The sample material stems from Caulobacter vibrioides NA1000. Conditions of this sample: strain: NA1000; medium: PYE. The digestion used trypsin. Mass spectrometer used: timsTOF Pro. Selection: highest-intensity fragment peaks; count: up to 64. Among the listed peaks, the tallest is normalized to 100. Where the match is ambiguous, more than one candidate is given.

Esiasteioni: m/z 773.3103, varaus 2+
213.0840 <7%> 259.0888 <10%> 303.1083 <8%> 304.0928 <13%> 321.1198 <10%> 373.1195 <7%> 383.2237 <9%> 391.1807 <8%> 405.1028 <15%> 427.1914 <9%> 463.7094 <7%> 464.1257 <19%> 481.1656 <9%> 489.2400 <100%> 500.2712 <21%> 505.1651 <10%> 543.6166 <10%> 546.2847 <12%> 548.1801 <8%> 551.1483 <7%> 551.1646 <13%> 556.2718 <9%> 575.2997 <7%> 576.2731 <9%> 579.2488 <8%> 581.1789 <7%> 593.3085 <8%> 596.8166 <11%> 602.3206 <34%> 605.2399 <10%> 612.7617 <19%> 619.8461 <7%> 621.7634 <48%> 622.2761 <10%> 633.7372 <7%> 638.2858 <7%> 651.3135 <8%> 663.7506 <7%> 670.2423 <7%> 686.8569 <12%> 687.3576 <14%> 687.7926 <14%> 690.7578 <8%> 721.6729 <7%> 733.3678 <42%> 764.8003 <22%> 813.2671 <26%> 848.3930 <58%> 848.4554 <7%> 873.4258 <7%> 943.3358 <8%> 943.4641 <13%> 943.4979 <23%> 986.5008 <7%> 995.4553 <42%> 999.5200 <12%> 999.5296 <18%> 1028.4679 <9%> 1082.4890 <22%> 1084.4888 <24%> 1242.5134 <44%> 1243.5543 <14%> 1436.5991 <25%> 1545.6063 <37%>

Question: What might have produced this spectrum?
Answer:
1) GDMC[+57.0215]SFDMLGEGAR [99%]

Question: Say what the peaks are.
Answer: 304.0928 [b3], 464.1257 [b4], 489.2400 [y5], 551.1646 [b5], 602.3206 [y6], 612.7617 [y11-H2O²⁺], 621.7634 [y11²⁺], 733.3678 [y7], 764.8003 [prec-NH3²⁺], 813.2671 [b7], 848.3930 [y8], 995.4553 [y9], 1082.4890 [y10], 1242.5134 [y11], 1545.6063 [prec]

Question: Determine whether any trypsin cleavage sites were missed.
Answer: None.

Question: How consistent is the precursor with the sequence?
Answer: Using the theoretical m/z of 773.3102, one obtains an error of +0.2 ppm.